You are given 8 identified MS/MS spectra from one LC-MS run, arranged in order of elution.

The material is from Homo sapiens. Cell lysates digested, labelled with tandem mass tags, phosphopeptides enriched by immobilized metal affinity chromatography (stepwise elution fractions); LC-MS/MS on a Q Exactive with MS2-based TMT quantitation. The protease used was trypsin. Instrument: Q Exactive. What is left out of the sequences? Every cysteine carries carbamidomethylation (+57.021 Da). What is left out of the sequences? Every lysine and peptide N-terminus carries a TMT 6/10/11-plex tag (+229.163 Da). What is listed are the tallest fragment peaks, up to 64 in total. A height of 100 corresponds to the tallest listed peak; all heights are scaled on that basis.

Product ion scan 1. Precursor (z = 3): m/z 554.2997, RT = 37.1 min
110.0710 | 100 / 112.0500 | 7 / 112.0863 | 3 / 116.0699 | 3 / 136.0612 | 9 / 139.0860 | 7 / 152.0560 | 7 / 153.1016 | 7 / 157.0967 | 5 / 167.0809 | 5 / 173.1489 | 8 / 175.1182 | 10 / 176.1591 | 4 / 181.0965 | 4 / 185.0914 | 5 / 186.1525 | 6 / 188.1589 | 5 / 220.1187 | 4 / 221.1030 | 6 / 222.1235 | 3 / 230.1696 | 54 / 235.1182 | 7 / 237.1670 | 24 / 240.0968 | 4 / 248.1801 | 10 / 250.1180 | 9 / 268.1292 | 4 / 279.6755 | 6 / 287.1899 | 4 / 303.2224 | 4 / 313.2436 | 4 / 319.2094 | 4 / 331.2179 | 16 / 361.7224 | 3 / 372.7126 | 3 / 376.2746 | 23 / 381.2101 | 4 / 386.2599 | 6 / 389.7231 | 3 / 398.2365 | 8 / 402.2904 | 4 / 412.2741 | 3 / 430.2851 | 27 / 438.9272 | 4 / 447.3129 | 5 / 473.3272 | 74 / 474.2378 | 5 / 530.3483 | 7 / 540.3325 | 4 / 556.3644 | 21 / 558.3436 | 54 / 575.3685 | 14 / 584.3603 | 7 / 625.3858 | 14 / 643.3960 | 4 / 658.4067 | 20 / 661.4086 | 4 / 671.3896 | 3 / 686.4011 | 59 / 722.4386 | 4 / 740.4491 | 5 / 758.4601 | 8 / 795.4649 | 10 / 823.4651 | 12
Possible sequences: {"TVQQHPST[Phospho]PK": "fairly high", "TVQQHPS[Phospho]TPK": "very low"}
Chemical formula: C64[13C]8H120N17[15N]2O23P
Protein's organism: Homo sapiens
Cleavage: one end was not made by the enzyme
Residues whose order the peaks leave open: P6-T8
Peak annotations (first sequence):
| m/z | ion |
|---|---|
| 376.2746 | y1 |
| 473.3272 | y2 |
| 237.1670 | y2^2+ |
| 331.2179 | b1 |
| 430.2851 | b2 |
| 558.3436 | b3 |
| 686.4011 | b4 |
| 823.4651 | b5 |
| 556.3644 | y3-H3PO4 |
| 643.3960 | y4-H3PO4 |
| 740.4491 | y5-H3PO4 |
| 412.2741 | b2-H2O |
| 540.3325 | b3-H2O |
| 303.2224 | a1 |
| 402.2904 | a2 |
| 530.3483 | a3 |
| 658.4067 | a4 |
| 795.4649 | a5 |
| 157.0967 | int. PS-CO |
| 167.0809 | int. PS-H2O |
| 185.0914 | int. PS |
| 235.1182 | int. HP |
| 110.0710 | imm H |
| 230.1696 | intact tag |

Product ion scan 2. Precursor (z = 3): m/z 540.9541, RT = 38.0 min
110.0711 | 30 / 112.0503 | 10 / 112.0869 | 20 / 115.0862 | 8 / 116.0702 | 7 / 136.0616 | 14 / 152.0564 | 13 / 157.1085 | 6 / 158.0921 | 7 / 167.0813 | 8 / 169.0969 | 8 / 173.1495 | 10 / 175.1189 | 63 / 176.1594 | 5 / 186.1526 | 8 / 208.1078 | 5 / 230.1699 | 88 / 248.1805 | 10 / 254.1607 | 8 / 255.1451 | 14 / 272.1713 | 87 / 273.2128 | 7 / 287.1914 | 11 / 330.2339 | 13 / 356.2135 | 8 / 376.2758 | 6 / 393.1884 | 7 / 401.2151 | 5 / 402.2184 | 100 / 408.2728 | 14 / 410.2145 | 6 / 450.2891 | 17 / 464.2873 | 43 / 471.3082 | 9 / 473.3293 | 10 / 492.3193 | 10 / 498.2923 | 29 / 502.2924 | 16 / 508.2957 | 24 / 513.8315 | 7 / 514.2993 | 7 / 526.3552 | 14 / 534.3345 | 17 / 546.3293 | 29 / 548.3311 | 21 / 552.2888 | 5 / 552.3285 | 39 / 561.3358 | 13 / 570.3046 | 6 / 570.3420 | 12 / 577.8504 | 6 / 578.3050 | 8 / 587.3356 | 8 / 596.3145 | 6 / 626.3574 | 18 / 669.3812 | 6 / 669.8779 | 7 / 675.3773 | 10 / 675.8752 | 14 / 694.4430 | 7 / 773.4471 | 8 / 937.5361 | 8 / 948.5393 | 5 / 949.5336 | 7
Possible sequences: {"GDPAKPASS[Phospho]PR": "fairly high"}
Chemical formula: C61[13C]8H116N17[15N]2O23P
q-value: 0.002
Protein's organism: Homo sapiens
Cleavage: one end was not made by the enzyme
Residues whose order the peaks leave open: P3-A4, P6-A7, S8-S9
Peak annotations:
| m/z | ion |
|---|---|
| 175.1189 | y1 |
| 272.1713 | y2 |
| 287.1914 | b1 |
| 402.2184 | b2 |
| 570.3046 | b4 |
| 464.2873 | b5^2+ |
| 548.3311 | b7^2+ |
| 157.1085 | y1-H2O |
| 158.0921 | y1-NH3 |
| 254.1607 | y2-H2O |
| 255.1451 | y2-NH3 |
| 596.3145 | y6-H3PO4 |
| 561.3358 | y9-H3PO4^2+ |
| 626.3574 | b9-H3PO4^2+ |
| 508.2957 | prec-H3PO4^3+ |
| 526.3552 | int. PAK |
| 694.4430 | int. PAKPA |
| 112.0869 | imm R-NH3 |
| 230.1699 | intact tag |

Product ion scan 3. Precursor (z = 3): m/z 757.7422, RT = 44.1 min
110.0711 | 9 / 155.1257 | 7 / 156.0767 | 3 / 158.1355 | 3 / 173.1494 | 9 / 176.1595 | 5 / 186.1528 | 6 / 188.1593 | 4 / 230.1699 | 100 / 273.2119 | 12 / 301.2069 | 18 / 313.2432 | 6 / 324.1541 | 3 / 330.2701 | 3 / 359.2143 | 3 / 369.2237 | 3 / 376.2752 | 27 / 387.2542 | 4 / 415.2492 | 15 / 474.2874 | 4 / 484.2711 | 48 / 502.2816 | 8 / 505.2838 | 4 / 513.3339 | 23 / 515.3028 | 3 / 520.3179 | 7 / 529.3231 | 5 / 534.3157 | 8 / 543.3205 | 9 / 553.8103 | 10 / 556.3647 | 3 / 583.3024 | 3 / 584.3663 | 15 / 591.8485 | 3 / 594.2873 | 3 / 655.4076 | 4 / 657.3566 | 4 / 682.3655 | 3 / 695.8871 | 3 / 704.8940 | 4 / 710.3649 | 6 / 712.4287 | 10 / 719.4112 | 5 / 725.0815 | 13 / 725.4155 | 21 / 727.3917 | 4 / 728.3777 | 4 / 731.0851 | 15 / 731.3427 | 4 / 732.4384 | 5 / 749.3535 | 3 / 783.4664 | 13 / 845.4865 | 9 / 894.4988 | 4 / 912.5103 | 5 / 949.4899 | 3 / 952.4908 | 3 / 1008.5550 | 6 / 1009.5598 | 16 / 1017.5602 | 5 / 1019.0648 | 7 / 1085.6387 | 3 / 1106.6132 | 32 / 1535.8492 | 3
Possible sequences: {"ANS[Phospho]PEKPPEAGAAHK": "high"}
Chemical formula: C88[13C]12H163N23[15N]3O31P
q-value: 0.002
Protein's organism: Homo sapiens
Residues whose order the peaks leave open: P4-E5
Peak annotations:
| m/z | ion |
|---|---|
| 376.2752 | y1 |
| 513.3339 | y2 |
| 584.3663 | y3 |
| 655.4076 | y4 |
| 712.4287 | y5 |
| 783.4664 | y6 |
| 912.5103 | y7 |
| 1009.5598 | y8 |
| 505.2838 | y8^2+ |
| 1106.6132 | y9 |
| 553.8103 | y9^2+ |
| 732.4384 | y10^2+ |
| 845.4865 | y12^2+ |
| 301.2069 | b1 |
| 415.2492 | b2 |
| 583.3024 | b6^2+ |
| 894.4988 | y7-H2O |
| 484.2711 | b3-H3PO4 |
| 710.3649 | b5-H3PO4 |
| 534.3157 | b6-H3PO4^2+ |
| 695.8871 | b9-H3PO4^2+ |
| 273.2119 | a1 |
| 387.2542 | a2 |
| 725.0815 | prec-H3PO4^3+ |
| 324.1541 | int. PPE |
| 110.0711 | imm H |
| 230.1699 | intact tag |
| 725.4155 | prec-H3PO4^3+ isotope |

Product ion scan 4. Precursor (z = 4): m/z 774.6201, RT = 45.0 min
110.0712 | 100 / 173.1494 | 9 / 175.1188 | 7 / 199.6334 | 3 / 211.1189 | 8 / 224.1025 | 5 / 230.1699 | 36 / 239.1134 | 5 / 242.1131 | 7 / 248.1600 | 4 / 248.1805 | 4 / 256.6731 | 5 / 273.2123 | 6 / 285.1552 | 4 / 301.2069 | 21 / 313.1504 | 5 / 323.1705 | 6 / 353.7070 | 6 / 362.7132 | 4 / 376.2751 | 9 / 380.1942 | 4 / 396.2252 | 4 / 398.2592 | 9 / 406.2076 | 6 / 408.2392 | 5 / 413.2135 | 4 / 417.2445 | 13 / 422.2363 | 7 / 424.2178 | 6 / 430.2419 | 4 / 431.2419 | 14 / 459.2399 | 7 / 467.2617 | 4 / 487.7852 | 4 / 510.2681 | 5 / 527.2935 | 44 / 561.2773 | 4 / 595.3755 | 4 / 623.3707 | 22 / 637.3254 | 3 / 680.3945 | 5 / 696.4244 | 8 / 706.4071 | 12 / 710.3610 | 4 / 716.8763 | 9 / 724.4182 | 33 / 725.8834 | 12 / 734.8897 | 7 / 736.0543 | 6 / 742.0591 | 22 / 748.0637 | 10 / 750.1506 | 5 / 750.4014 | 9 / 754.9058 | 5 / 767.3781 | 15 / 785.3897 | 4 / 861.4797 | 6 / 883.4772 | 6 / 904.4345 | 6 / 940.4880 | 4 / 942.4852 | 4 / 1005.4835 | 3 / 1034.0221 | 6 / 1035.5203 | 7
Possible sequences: {"APPQTHLPSGASSGTGSASATHGGGS[Phospho]PPGTR at M+1": "fairly high"}
Chemical formula: C122[13C]4H202N40[15N]O48P
Protein's organism: Homo sapiens
Residues whose order the peaks leave open: P3-Q4, P8-S26, P28-T30
Peak annotations:
| m/z | ion |
|---|---|
| 175.1188 | y1 |
| 430.2419 | y4 |
| 527.2935 | y5 |
| 301.2069 | b1 |
| 398.2592 | b2 |
| 623.3707 | b4 |
| 724.4182 | b5 |
| 861.4797 | b6 |
| 431.2419 | b6^2+ |
| 487.7852 | b7^2+ |
| 413.2135 | y4-NH3 |
| 510.2681 | y5-NH3 |
| 710.3610 | y8-H3PO4 |
| 767.3781 | y9-H3PO4 |
| 904.4345 | y10-H3PO4 |
| 1005.4835 | y11-H3PO4 |
| 706.4071 | b5-H2O |
| 422.2363 | b6-H2O^2+ |
| 273.2123 | a1 |
| 595.3755 | a4 |
| 696.4244 | a5 |
| 211.1189 | int. TH-CO |
| 224.1025 | int. PSG-H2O |
| 239.1134 | int. TH |
| 242.1131 | int. PSG |
| 313.1504 | int. PSGA |
| 323.1705 | int. PPQ |
| 424.2178 | int. PPQT |
| 561.2773 | int. PPQTH |
| 110.0712 | imm H |
| 230.1699 | intact tag |

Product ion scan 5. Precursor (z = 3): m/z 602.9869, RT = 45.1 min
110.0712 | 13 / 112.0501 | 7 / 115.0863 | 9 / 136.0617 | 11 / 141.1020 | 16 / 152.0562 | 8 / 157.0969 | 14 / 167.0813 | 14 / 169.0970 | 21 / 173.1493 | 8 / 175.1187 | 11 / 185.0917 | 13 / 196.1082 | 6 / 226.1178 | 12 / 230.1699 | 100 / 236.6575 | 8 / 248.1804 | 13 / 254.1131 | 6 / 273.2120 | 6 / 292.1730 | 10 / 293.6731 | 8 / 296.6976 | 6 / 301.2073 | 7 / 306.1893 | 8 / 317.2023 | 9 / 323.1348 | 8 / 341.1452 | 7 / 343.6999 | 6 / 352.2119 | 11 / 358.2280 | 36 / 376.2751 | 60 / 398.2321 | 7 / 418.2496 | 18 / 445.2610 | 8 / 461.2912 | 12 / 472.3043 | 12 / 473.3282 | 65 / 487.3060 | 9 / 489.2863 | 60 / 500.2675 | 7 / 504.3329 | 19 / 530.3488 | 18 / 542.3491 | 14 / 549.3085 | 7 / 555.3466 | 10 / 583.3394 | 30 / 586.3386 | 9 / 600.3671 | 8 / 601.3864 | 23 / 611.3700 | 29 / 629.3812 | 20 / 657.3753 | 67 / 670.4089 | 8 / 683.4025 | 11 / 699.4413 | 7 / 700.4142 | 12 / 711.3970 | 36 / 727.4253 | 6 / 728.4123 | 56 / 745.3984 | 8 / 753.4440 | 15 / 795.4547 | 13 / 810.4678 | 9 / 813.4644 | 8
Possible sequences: {"STAPAAPAPSSS[Phospho]PK": "fairly high", "STAPAAPAPSS[Phospho]SPK": "very low"}
Chemical formula: C70[13C]8H130N17[15N]2O27P
Protein's organism: Homo sapiens
Cleavage: one end was not made by the enzyme
Residues whose order the peaks leave open: P7-S12
Peak annotations (first sequence):
| m/z | ion |
|---|---|
| 376.2751 | y1 |
| 473.3282 | y2 |
| 317.2023 | b1 |
| 418.2496 | b2 |
| 489.2863 | b3 |
| 586.3386 | b4 |
| 657.3753 | b5 |
| 728.4123 | b6 |
| 542.3491 | y3-H3PO4 |
| 629.3812 | y4-H3PO4 |
| 813.4644 | y6-H3PO4 |
| 461.2912 | a3 |
| 700.4142 | a6 |
| 230.1699 | intact tag |

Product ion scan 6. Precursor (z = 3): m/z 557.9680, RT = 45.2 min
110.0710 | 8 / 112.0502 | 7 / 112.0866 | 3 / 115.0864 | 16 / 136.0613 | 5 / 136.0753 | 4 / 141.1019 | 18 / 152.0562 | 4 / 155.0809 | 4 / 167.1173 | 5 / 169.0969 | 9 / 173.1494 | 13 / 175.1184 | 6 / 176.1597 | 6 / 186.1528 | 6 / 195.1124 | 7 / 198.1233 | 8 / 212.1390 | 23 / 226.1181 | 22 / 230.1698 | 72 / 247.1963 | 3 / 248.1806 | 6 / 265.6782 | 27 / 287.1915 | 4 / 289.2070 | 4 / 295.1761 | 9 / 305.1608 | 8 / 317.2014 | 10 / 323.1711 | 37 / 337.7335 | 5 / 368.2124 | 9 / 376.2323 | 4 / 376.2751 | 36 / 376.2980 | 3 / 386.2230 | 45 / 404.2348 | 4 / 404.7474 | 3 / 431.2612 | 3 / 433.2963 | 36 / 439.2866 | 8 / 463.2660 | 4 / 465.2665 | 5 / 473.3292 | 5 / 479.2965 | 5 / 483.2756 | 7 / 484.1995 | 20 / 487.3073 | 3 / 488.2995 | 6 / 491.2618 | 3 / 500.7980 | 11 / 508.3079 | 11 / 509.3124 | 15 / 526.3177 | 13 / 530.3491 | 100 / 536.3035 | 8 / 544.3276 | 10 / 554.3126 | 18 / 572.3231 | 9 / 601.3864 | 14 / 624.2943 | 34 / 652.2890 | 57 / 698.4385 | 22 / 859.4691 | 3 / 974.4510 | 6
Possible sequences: {"SS[Phospho]PAPPQPAPGK": "high"}
Chemical formula: C66[13C]8H121N16[15N]2O23P
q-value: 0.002
Protein's organism: Homo sapiens
Cleavage: one end was not made by the enzyme
Residues whose order the peaks leave open: P3-A4, P5-Q7
Peak annotations:
| m/z | ion |
|---|---|
| 376.2751 | y1 |
| 433.2963 | y2 |
| 530.3491 | y3 |
| 265.6782 | y3^2+ |
| 601.3864 | y4 |
| 698.4385 | y5 |
| 317.2014 | b1 |
| 484.1995 | b2 |
| 652.2890 | b4 |
| 974.4510 | b7 |
| 386.2230 | b2-H3PO4 |
| 483.2756 | b3-H3PO4 |
| 554.3126 | b4-H3PO4 |
| 289.2070 | a1 |
| 624.2943 | a4 |
| 141.1019 | int. PA-CO |
| 155.0809 | int. PG |
| 167.1173 | int. PP-CO |
| 169.0969 | int. PA |
| 195.1124 | int. PP |
| 198.1233 | int. PQ-CO |
| 226.1181 | int. PQ |
| 323.1711 | int. PPQ |
| 491.2618 | int. PAPPQ |
| 230.1698 | intact tag |

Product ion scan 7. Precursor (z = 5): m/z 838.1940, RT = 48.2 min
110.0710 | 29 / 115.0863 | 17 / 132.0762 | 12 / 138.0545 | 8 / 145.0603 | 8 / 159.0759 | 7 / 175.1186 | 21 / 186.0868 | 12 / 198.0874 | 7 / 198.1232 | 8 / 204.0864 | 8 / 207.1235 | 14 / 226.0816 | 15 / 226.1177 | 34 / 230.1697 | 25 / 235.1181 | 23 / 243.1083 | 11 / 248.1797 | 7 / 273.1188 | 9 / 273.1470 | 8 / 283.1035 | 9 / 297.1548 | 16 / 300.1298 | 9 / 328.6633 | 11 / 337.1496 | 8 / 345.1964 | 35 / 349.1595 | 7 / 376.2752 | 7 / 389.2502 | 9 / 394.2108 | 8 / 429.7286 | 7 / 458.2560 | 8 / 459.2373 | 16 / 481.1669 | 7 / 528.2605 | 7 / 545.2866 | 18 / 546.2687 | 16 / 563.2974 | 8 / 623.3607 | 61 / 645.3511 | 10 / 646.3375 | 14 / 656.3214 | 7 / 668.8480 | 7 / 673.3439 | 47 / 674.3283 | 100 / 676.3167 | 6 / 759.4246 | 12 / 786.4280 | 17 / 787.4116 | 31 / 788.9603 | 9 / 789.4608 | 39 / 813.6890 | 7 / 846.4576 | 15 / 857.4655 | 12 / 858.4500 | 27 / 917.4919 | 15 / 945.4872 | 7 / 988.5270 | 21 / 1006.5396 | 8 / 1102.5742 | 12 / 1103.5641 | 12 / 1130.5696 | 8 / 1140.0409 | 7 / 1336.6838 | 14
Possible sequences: {"NNSQIASGQNQPQAAAGSHQLSM[Oxidation]GQPHNAAGPS[Phospho]PHTLR at M+2": "fairly high"}
Chemical formula: C166[13C]4H272N58[15N]O61PS
Protein's organism: Homo sapiens
Residues whose order the peaks leave open: N1-N2, S7-S33, P34-H35, T36-L37
Peak annotations:
| m/z | ion |
|---|---|
| 175.1186 | y1 |
| 389.2502 | y3 |
| 623.3607 | y5 |
| 458.2560 | b2 |
| 545.2866 | b3 |
| 673.3439 | b4 |
| 786.4280 | b5 |
| 857.4655 | b6 |
| 846.4576 | y8-H3PO4 |
| 917.4919 | y9-H3PO4 |
| 988.5270 | y10-H3PO4 |
| 1102.5742 | y11-H3PO4 |
| 1336.6838 | y13-H3PO4 |
| 668.8480 | y13-H3PO4^2+ |
| 528.2605 | b3-NH3 |
| 656.3214 | b4-NH3 |
| 645.3511 | a4 |
| 226.1177 | int. AGP |
| 273.1188 | int. SGQ |
| 297.1548 | int. PQA |
| 300.1298 | int. GQN |
| 349.1595 | int. PHN |
| 110.0710 | imm H |
| 230.1697 | intact tag |

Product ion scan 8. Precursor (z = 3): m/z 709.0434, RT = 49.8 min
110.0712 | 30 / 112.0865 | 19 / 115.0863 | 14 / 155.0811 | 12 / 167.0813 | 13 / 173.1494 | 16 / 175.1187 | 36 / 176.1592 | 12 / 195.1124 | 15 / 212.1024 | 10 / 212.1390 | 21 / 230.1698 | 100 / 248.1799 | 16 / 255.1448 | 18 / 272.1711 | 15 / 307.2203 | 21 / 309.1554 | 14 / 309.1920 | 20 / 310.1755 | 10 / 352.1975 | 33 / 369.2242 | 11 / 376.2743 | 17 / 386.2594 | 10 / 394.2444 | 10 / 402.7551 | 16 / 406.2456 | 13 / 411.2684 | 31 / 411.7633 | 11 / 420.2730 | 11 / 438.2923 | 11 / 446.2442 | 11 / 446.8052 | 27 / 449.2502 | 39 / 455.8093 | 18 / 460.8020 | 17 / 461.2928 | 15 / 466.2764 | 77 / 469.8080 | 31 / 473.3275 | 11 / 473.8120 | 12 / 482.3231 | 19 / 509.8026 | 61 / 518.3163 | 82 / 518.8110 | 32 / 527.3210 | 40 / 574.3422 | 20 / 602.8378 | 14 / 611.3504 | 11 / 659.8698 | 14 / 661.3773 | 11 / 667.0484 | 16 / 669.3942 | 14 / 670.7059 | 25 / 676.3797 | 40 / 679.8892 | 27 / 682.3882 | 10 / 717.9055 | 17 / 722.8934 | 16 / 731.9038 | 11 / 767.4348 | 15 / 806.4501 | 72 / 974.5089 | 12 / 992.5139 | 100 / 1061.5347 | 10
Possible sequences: {"LRRPS[Phospho]VN[Deamidated]GEPGSVPPPR": "fairly high"}
Chemical formula: C86[13C]4H151N27[15N]O29P
Protein's organism: Homo sapiens
Residues whose order the peaks leave open: L1-N7, G8-E9, P10-V13
Peak annotations:
| m/z | ion |
|---|---|
| 175.1187 | y1 |
| 272.1711 | y2 |
| 369.2242 | y3 |
| 466.2764 | y4 |
| 806.4501 | y8 |
| 992.5139 | y10 |
| 255.1448 | y2-NH3 |
| 352.1975 | y3-NH3 |
| 449.2502 | y4-NH3 |
| 974.5089 | y10-H2O |
| 482.3231 | b2-NH3 |
| 411.2684 | b5-H3PO4^2+ |
| 460.8020 | b6-H3PO4^2+ |
| 518.3163 | b7-H3PO4^2+ |
| 611.3504 | b9-H3PO4^2+ |
| 659.8698 | b10-H3PO4^2+ |
| 731.9038 | b12-H3PO4^2+ |
| 676.3797 | prec-H3PO4^3+ |
| 155.0811 | int. PG |
| 195.1124 | int. PP |
| 112.0865 | imm R-NH3 |
| 230.1698 | intact tag |